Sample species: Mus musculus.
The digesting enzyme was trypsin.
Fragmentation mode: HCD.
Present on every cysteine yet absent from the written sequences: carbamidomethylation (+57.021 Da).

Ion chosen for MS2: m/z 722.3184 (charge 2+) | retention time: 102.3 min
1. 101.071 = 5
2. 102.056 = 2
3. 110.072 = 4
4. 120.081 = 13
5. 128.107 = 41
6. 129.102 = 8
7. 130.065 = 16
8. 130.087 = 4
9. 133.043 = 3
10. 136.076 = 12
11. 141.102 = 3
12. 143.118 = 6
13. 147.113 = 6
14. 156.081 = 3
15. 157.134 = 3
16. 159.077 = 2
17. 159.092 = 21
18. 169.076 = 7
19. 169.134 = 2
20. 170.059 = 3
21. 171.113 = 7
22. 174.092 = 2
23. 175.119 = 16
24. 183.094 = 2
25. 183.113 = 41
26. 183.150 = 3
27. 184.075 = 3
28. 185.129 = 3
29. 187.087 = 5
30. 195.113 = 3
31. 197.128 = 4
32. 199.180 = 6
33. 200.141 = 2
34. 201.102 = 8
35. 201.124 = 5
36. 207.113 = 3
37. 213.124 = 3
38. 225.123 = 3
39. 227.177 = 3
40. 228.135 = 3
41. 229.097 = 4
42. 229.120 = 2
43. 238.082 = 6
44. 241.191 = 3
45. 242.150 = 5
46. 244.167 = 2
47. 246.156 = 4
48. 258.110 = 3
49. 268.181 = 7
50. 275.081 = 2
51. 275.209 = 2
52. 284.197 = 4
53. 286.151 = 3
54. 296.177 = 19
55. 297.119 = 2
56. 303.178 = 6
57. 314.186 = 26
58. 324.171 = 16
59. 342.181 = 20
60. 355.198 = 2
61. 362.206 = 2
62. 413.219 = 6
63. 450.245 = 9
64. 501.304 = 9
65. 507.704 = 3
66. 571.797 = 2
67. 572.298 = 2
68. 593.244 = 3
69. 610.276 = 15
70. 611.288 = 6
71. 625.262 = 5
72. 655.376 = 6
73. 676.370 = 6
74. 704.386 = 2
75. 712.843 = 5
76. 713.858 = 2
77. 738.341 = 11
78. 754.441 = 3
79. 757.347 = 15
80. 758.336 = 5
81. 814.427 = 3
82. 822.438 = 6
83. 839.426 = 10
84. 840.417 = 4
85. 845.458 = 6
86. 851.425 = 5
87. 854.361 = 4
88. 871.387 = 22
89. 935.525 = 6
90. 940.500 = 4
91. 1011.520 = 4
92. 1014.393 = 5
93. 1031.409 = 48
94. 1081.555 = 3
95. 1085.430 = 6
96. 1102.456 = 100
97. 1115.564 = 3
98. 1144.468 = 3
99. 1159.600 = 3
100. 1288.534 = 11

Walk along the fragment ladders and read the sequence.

The precursor is at m/z 722.3184, its charge is 2+, and its neutral mass is 1442.622 Da.

y ions in order from the C-terminus, measured from water plus a proton (19.018):
y1 175.119: +156.101 = R
y2 303.178: +128.059 = Q
y3 450.245: +147.067 = F
y4 610.276: +160.031 = C(+57.02)
y5 757.347: +147.071 = F
y6 871.387: +114.040 = N
y7 1031.409: +160.022 = C(+57.02)
y8 1102.456: +71.047 = A
y9 1288.534: +186.078 = W
Gap from the last y ion to MH+: 155.10 = L/I with the terminal +42.01

b series, N-terminal residue first, counted from a proton (1.007):
b 342.181: +341.174 = residues left unassigned
b 413.219: +71.038 = A

Peptide matched to the spectrum: (ac)-LWACNFCFQR, computed mass 1442.622 Da. The ladders do not distinguish L from I.

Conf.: fairly high
Fragment matches:
mz,ion
101.07,imm(Q)
120.08,imm(F)
128.11,a1
133.04,imm(C(cam))
159.09,imm(W)
175.12,y1
275.08,CN internal
286.15,y2-NH3
303.18,y2
314.19,a2
324.17,b2-H2O
342.18,b2
413.22,b3
450.25,y3
507.70,y7-NH3++
593.24,y4-NH3
610.28,y4
757.35,y5
854.36,y6-NH3
871.39,y6
1014.39,y7-NH3
1031.41,y7
1085.43,y8-NH3
1102.46,y8
1288.53,y9